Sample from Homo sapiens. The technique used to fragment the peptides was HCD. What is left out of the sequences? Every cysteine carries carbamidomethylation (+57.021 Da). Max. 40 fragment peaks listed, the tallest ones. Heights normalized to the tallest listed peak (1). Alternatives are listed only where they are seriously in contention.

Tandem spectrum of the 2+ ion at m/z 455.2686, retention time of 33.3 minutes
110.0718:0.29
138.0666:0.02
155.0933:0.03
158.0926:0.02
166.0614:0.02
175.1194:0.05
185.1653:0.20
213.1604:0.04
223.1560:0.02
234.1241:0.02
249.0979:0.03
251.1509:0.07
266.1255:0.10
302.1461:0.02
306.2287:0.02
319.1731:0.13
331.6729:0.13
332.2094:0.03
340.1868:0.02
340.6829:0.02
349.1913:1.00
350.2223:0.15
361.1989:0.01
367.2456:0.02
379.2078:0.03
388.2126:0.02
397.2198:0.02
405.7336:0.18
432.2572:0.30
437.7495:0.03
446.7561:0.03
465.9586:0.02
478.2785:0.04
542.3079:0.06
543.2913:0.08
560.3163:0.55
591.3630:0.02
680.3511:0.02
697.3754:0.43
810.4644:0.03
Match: VLHQLGSR
Certainty: 99%
Other possibilities: none in contention
Modified residues: none | Explained intensity: 91% | Source protein: Mitogen-activated protein kinase 15 (MAPK15, Q8TD08) | Location: 253-260 | Observed mass: 908.523 Da | Stretches of unproven order: G6-S7
Peak assignments: 349.19 y6++, 560.32 y5, 697.38 y6, 432.26 y4, 110.07 immonium H, 185.17 a2, 405.73 y7++, 350.22 b3, 319.17 y3, 266.13 int. HQ, 543.29 y5-NH3, 251.15 int. LH, 542.31 y5-H2O, 175.12 y1, 213.16 b2, 478.28 b4, 379.21 int. LHQ, 332.21 b3-H2O, 810.46 y7, 446.76 prec-NH3++, 158.09 y1-NH3, 397.22 y7-NH3++, 223.16 int. LH-CO, 680.35 y6-NH3, 302.15 y3-NH3, 340.19 y6-H2O++, 591.36 b5